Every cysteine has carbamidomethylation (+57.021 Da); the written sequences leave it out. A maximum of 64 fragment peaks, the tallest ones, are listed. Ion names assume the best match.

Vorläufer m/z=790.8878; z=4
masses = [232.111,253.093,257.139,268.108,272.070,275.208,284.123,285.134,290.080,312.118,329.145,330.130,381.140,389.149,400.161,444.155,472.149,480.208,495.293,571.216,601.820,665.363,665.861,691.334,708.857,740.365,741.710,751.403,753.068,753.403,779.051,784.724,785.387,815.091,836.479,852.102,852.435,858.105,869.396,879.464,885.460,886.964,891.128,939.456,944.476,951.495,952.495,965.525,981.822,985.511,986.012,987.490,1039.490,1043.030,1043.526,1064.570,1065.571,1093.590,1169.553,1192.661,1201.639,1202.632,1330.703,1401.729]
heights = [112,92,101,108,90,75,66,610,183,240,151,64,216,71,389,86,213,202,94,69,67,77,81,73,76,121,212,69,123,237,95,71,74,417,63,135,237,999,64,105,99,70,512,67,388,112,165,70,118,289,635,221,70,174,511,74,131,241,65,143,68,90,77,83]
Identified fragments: {"275.208": "y2", "495.293": "y4", "965.525": "y8", "1093.590": "y9", "1192.661": "y10", "665.363": "y11^2+", "886.964": "y15^2+", "753.068": "y20^3+", "815.091": "y22^3+", "858.105": "y23^3+", "891.128": "y24^3+", "944.476": "y25^3+", "987.490": "y26^3+", "330.130": "b3", "312.118": "b3-H2O", "472.149": "b4-H2O", "571.216": "b5-H2O", "389.149": "int ECV", "665.861": "y11^2+ M+1", "753.403": "y20^3+ M+1"}
ID: EAECVEADSGRLASELNHVQEVLEGYKK - 0.99
Calculated monoisotopic mass: 3159.5143 Da | Error: +2.5 ppm | Intensity explained: 40% | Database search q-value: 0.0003 | Residues whose order the peaks leave open: E1-A2, A7-D8, S9-A13, S14-N17, E21-E24, G25-Y26
Probably mixed in: FHDPDSAVVAQHLTNTVFVDR (3+), giving b2 285.134, b3 400.161, y8 951.495, b10 1039.490, y9 1064.570, y10 1201.639

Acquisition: The study's record names Homo sapiens and Mus musculus. The protease here was trypsin. Instrument = Q Exactive.